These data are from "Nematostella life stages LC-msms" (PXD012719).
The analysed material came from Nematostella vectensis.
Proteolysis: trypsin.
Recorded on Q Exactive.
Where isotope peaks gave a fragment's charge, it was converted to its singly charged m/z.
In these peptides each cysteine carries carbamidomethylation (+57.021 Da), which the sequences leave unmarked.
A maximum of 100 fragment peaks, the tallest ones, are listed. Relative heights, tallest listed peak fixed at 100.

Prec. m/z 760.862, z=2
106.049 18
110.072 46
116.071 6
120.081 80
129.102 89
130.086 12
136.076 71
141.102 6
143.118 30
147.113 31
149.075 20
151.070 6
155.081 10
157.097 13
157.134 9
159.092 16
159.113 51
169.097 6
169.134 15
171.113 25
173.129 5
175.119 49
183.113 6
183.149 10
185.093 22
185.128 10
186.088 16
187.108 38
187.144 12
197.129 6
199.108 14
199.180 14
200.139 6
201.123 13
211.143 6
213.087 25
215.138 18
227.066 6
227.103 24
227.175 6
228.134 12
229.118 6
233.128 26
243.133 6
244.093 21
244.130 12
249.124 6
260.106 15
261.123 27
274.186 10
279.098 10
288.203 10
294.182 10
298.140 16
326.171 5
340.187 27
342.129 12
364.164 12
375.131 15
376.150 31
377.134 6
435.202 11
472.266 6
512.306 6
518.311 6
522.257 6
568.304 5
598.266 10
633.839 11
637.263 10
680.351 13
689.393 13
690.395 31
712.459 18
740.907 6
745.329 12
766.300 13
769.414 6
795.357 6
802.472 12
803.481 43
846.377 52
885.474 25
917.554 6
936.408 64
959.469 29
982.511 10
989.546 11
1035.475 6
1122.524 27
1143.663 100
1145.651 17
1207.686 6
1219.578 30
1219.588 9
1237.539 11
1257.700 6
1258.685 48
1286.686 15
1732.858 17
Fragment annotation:
y1	147.113
y3	364.164
y5	598.266
y6	745.329
y7	846.377
y8	959.469
y9	1122.524
y10	1219.578
b2	187.108
y1-H2O	129.102
y1-NH3	130.086
b2-H2O	169.097
a2	159.113
DPY internal	376.150
imm(F)	120.081
imm(Y)	136.076
First choice: SVDPYLTFSFCGK [0.99]
Modified residues: only the fixed ones; Chemical formula: C70H101N15O21S; Monoisotopic mass: 1519.7017 Da; Backbone bonds with an ion: 9 of 12; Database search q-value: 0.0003; Observed mass: 1519.709 Da; Stretches of unproven order: S1-V2, S9-F10, C11-G12